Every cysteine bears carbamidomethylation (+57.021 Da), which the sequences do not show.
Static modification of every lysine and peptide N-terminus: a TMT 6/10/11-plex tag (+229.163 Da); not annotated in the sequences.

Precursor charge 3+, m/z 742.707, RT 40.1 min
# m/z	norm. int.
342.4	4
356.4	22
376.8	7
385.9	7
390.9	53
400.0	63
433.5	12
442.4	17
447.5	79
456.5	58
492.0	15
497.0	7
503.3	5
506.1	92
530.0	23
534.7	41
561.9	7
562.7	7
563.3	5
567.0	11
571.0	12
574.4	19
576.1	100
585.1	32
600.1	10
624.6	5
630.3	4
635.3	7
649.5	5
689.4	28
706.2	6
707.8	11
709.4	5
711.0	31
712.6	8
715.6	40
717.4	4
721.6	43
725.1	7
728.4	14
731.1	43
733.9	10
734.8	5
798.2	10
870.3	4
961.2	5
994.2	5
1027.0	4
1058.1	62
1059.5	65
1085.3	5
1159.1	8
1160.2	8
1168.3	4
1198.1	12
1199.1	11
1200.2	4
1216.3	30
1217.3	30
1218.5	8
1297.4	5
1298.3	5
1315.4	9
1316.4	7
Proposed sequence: TTAAHSLVGTPYYM(+15.99)SPER
Match probability: 0.99
Modified residues: oxidation on M14; Formula: C95[13C]4H153N24[15N]O31S; Calculated monoisotopic mass: 2225.0990 Da; Matched intensity: 41%; Cleavages seen: 7 of 17; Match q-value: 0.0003; Measured neutral mass: 2225.099 Da; Residues whose order the peaks leave open: T1-A3, A4-H5, S6-L7, Y12-R18
Assignments:
356.4,b5^2
400.0,b6^2 or y6^2
456.5,b7^2
503.3,b3
506.1,b8^2
530.0,y8^2
534.7,b9^2
571.0,y9-H2O^2
585.1,b10^2
600.1,y10-NH3^2 or y10-H2O^2
711.0,b5
798.2,b6 or y6
961.2,y7
1058.1,y8
1159.1,y9
1168.3,b10
1216.3,y10
1297.4,y11-H2O
1315.4,y11
1316.4,y11 13C

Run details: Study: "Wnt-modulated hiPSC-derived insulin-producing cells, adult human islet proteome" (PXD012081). Species sampled: Homo sapiens. Sample details: run type: fraction series; material: hiPSC-derived pancreatic endocrine cells and adult pancreatic islets (mixed in TMT pool); extract: basic pH reversed-phase peptide fraction. Cleavage enzyme: trypsin. How were the spectra acquired? On Orbitrap Fusion, using CID. Fragments were measured at unit resolution, so match them within 0.5 m/z.